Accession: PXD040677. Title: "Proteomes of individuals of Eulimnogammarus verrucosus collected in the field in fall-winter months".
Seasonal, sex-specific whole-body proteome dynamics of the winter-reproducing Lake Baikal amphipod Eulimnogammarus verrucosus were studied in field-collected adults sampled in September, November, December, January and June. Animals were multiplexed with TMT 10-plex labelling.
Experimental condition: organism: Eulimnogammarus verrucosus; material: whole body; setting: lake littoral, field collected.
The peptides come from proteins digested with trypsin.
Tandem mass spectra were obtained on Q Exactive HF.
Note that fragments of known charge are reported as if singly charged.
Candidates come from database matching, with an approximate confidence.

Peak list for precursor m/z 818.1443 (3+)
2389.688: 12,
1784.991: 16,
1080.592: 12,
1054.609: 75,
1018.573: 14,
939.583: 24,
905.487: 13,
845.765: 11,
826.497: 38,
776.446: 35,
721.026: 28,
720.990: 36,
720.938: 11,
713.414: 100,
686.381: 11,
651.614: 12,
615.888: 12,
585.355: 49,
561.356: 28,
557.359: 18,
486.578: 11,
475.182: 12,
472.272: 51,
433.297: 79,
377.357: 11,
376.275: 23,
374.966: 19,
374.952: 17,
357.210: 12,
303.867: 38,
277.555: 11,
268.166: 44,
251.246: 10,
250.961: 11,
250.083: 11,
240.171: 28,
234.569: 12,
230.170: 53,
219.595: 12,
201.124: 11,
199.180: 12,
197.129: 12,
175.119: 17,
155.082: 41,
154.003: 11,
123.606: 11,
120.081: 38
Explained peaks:
y(1): 376.275
y(2): 433.297
y(3): 561.356
y(6): 776.446
y(7): 905.487
y(8): 1018.573
b(3): 472.272
b(4): 585.355
b(5): 713.414
b(6): 826.497
b(7): 939.583
b(8): 1054.609
a(4): 557.359
internal PG: 155.082
internal LPG: 268.166
intact tag: 230.170
Best match: [+229.1629]-GANIQLLDLPGIIEGASQGK[+229.1629] (prob. 0.99)
PTMs: a TMT 6/10/11-plex tag on the N-terminus and a TMT 6/10/11-plex tag on K20 | Formula: C103[13C]8H188N26[15N]2O33 | Matched intensity: 58% | Cleavages seen: 12 of 19